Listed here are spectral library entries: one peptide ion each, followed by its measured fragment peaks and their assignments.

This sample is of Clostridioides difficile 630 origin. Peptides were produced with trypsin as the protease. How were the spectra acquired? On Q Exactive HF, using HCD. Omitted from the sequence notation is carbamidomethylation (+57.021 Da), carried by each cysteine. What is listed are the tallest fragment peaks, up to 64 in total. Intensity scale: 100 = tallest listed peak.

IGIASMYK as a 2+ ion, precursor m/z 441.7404
103.055	3	?
104.053	13	imm. M
110.072	6	?
115.088	4	?
120.081	90	?
129.103	37	y1-H2O
130.087	23	y1-NH3
132.081	43	?
136.076	26	imm. Y
143.118	20	a2
147.113	34	y1
157.134	3	?
158.092	5	?
159.077	4	?
159.092	4	?
171.113	21	b2
175.119	24	?
177.103	100	?
181.096	4	?
197.130	4	?
201.124	4	?
203.118	6	?
214.087	41	?
223.108	23	?
231.113	5	?
251.153	5	?
272.107	13	?
274.187	28	?
279.150	17	?
295.112	15	?
305.975	6	?
310.176	37	y2
324.170	28	?
329.183	4	int(GIAS)
361.183	13	?
403.230	14	?
409.231	4	?
417.581	4	?
474.268	20	?
500.469	4	?
514.265	18	?
524.213	4	?
528.250	30	y4
531.289	62	?
587.352	42	?
599.286	40	y5
670.395	6	?
671.379	4	?
678.356	47	?
690.359	8	?
712.369	21	y6
769.392	93	y7
Probability: 99%

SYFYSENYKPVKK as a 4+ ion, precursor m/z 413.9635
102.055	8	imm. E
103.054	7	?
107.049	2	?
110.072	3	?
117.066	4	?
119.050	4	?
120.081	98	imm. F
129.102	67	y1-H2O
130.087	24	y1-NH3
136.076	100	imm. Y
136.086	2	?
136.088	2	?
145.062	2	?
147.113	30	y1
160.076	3	?
169.133	3	int(PV-CO)
170.060	2	?
173.129	2	?
175.118	2	?
178.085	12	?
183.150	2	?
189.087	7	int(SE-CO)
197.128	3	int(PV)
199.076	2	?
200.139	2	?
204.134	2	?
211.327	9	?
217.081	4	int(SE)
218.150	7	?
223.108	76	a2
250.119	4	?
251.103	15	b2
275.208	9	y2
283.144	22	int(YF-CO)
296.186	2	?
301.187	9	?
305.993	2	?
311.140	2	int(YF)
313.668	2	?
325.224	9	int(KPV)
331.125	2	int(SEN)
340.197	2	?
340.698	4	?
341.199	13	?
341.702	27	?
344.978	3	?
398.168	3	b3
404.723	4	?
423.196	2	?
453.315	3	y4-H2O
471.329	21	y4
479.263	6	?
494.190	2	int(YSEN)
494.287	3	y8-H2O++
546.807	11	y9++
584.337	2	?
585.340	4	?
599.420	2	y5
628.335	4	y10++
681.396	6	?
682.401	15	?
713.352	2	?
762.491	3	y6
876.534	3	y7
Probability: 99%